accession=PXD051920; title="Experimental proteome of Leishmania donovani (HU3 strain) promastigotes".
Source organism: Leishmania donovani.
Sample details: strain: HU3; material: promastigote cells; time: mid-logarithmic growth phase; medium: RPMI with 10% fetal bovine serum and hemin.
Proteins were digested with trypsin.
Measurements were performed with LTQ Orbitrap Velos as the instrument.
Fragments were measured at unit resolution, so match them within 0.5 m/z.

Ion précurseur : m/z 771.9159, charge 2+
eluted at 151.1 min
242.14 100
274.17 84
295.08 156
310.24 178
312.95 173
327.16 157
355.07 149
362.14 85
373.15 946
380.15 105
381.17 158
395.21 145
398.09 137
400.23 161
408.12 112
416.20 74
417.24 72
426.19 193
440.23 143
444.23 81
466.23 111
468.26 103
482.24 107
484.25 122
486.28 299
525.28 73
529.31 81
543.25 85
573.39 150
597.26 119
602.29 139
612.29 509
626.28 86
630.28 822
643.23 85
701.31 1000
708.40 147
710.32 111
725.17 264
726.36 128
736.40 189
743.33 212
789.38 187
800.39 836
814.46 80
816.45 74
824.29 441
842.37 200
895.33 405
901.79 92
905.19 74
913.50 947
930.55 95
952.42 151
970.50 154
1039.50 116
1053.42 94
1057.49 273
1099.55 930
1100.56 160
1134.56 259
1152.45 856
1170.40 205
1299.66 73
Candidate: ENSIWIVAGSIPEK
Match probability: 0.99
Mods: none
Theoretical neutral mass: 1541.8090 Da
Precursor mass error: +5.4 ppm
Backbone bonds with an ion: 8 of 13
Interpreted peaks: 701.31 [y7], 913.50 [y9], 373.15 [y3], 1099.55 [y10], 800.39 [y8], 630.28 [y6 or b5], 612.29 [b5-H2O or y6-H2O], 824.29 [b7-H2O], 895.33 [b8-H2O], 486.28 [y4], 1057.49 [b10], 743.33 [b6], 842.37 [b7], 426.19 [b4-H2O], 1100.56 [y10 13C], 970.50 [b9], 952.42 [b9-H2O], 573.39 [y5], 602.29 [a5], 1039.50 [b10-H2O], 468.26 [y4-H2O], 444.23 [b4], 416.20 [a4], 1299.66 [y12]